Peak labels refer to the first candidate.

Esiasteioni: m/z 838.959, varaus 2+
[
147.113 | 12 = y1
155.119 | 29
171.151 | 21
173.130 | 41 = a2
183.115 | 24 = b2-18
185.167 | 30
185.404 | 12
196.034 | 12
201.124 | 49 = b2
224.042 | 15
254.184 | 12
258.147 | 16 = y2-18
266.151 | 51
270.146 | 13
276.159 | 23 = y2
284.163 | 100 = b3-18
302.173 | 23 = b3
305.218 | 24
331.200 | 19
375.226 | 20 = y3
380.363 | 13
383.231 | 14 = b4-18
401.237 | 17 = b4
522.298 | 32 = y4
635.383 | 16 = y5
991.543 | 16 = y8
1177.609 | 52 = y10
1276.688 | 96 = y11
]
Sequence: LSTVVDADQLLFVEK (near certain)
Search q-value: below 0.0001
Protein's organism: Bacillus subtilis
Order not shown by the fragments: L1-S2, D6-A7, D8-L10

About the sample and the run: The sample derives from Bacillus subtilis subsp. subtilis str. 168. Protein digestion was performed with trypsin. Instrument | Q Exactive.